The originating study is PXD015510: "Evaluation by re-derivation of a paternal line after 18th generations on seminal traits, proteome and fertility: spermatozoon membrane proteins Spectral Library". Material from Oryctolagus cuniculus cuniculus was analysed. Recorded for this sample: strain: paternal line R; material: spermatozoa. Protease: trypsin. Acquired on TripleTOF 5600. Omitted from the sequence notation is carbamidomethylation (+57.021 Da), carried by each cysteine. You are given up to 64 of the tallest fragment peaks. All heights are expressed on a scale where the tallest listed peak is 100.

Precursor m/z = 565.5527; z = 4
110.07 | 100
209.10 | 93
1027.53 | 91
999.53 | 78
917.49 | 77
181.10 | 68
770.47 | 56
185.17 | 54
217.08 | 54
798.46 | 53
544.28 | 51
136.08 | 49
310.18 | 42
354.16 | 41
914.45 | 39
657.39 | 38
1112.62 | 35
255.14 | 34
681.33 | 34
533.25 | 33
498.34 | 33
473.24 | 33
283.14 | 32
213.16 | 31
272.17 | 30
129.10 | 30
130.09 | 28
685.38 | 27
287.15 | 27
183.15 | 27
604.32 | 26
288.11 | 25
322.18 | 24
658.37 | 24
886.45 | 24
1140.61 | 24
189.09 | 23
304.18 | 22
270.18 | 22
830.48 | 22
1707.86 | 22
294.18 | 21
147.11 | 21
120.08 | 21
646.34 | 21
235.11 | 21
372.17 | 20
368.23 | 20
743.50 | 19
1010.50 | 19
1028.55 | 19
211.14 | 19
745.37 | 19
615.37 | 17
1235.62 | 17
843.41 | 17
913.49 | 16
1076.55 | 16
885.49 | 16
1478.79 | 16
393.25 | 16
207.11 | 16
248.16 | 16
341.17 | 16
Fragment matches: 110.07 imm(H), 120.08 imm(F), 129.10 y1-H2O+, 130.09 y1-NH3+, 136.08 imm(Y), 147.11 y1+, 283.14 internal-PGGA, 310.18 y2+, 322.18 b3-H2O+, 341.17 y5++, 372.17 internal-HAY, 473.24 y3+, 533.25 internal-NDFR, 544.28 y4+, 681.33 y5+, 1076.55 y10+, 1478.79 y13+, 1707.86 y15+
Candidates:
1) EPIVLNDFRVPGGAIHAYYK | 90%
Modifications: none
Calculated mass: 2258.1848 Da
Share of listed intensity explained: 28%
Cleavages seen: 8 of 19
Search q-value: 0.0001
Residues whose order the peaks leave open: E1-L5, N6-D7, F8-V10, P11-I15